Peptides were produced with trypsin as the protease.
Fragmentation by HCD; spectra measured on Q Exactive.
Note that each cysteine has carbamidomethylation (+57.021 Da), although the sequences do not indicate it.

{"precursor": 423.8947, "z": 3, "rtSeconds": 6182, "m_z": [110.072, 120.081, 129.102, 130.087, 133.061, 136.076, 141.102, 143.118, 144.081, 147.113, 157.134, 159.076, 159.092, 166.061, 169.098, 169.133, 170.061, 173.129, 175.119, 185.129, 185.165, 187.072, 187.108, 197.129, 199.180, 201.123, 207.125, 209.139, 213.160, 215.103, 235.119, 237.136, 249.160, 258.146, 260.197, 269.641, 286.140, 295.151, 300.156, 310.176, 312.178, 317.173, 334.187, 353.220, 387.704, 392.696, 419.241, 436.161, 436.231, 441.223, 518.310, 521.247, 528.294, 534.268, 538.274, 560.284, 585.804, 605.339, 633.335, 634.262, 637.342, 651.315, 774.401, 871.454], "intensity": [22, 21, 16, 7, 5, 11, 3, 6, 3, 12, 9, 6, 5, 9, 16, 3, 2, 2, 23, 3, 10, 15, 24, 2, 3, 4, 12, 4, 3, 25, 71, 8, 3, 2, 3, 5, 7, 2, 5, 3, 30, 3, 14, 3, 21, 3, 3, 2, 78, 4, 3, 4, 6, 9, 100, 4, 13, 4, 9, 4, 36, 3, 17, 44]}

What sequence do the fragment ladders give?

For the precursor at m/z 423.8947 in charge state 3+, the neutral mass is 1268.662 Da.

Reading the y ions from the C-terminus, with water plus a proton (19.018) as the start:
y1 175.119: +156.101 = R
y2 312.178: +137.059 = H
y3 441.223: +129.045 = E
y4 538.274: +97.051 = P
y5 637.342: +99.068 = V
y6 774.401: +137.059 = H
y7 871.454: +97.053 = P
How far from the last y ion to MH+? 398.22 = a gap (residues unknown)

b-ion series, N-terminus onward, starting at 1.007 (a proton):
b2 215.103: +214.096 = a mass that would fit D + V
b3 286.140: +71.037 = A
b? 633.335: +347.195 = a gap (residues unknown)

From b 286.140, y 871.454 and the neutral mass: 113.08 = L/I

These steps get as far as (214.096 Da)ALPHVPEHR, leaving the gaps open. Any L could be I.

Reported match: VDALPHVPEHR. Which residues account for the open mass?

214.096 Da is VD, whose residues add up to 214.095.
The whole peptide comes to 1268.663 Da, against 1268.662 measured.

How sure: 99%
Fragment assignments:
- imm H, 110.072
- internal AL-CO, 157.134
- internal DA-CO, 159.076
- internal VP-CO, 169.133
- y1, 175.119
- internal AL, 185.129
- internal DA, 187.072
- a2, 187.108
- internal VP, 197.129
- internal PH-CO, 207.125
- internal HV-CO, 209.139
- b2, 215.103
- internal PH, 235.119
- internal HV, 237.136
- a3, 258.146
- y4²⁺, 269.641
- b3, 286.140
- y2-NH3, 295.151
- internal DAL, 300.156
- y2, 312.178
- b6²⁺, 317.173
- internal PHV, 334.187
- y6²⁺, 387.704
- internal ALPH, 419.241
- y7²⁺, 436.231
- y3, 441.223
- y4-NH3, 521.247
- y9²⁺, 528.294
- y4, 538.274
- internal PHVPE, 560.284
- y10²⁺, 585.804
- a6, 605.339
- b6, 633.335
- y5, 637.342
- y6, 774.401
- y7, 871.454